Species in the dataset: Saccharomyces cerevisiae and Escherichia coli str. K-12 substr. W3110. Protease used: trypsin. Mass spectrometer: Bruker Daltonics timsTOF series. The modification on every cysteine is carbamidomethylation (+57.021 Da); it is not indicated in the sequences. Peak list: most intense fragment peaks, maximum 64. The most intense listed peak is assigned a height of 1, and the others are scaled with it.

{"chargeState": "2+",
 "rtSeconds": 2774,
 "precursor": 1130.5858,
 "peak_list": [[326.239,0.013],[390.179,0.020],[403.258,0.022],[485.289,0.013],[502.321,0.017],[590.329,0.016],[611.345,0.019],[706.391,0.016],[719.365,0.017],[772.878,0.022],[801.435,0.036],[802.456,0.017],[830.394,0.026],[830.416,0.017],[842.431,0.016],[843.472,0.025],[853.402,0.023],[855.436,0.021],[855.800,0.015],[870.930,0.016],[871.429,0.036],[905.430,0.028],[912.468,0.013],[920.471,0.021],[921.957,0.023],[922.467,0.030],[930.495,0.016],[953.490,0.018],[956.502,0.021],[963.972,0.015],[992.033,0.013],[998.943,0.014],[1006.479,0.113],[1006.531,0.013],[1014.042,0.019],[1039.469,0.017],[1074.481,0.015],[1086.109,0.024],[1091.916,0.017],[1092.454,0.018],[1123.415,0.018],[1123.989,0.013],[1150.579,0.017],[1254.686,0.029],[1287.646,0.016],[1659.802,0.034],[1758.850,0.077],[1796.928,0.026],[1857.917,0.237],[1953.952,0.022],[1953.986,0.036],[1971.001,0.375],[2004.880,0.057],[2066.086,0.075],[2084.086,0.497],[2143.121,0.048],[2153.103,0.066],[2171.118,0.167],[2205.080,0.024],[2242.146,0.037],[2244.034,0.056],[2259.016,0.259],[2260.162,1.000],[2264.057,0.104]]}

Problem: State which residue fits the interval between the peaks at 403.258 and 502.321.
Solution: Peak-to-peak difference 99.063; matches valine (V), residue mass 99.068.

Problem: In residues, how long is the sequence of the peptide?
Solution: Residue count: 23.

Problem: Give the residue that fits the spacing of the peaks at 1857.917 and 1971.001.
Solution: Difference 113.084, in line with leucine or isoleucine (L/I) (residue mass 113.084).

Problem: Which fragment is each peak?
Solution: 403.258 -> y_4; 502.321 -> y_5; 590.329 -> b_6; 719.365 -> b_7; 772.878 -> b_16²⁺; 830.394 -> b_17²⁺; 870.930 -> b_18-H2O²⁺; 905.430 -> b_9; 1006.479 -> b_10; 1254.686 -> y_13; 1287.646 -> b_13; 1758.850 -> b_18; 1857.917 -> b_19; 1953.986 -> b_20-NH3; 1971.001 -> b_20; 2066.086 -> b_21-H2O; 2084.086 -> b_21; 2143.121 -> a_22; 2153.103 -> b_22-H2O; 2171.118 -> b_22; 2260.162 -> p

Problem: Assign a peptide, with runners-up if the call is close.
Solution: IKGFSGEDATPALEGADVVLISA, confident

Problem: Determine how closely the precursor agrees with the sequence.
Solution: The expected m/z is 1130.5890, making the error -2.8 ppm.

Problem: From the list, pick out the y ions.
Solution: y4, y5 and y13.

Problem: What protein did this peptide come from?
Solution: Malate dehydrogenase (mdh, P61891, Escherichia coli), residues 55 to 77.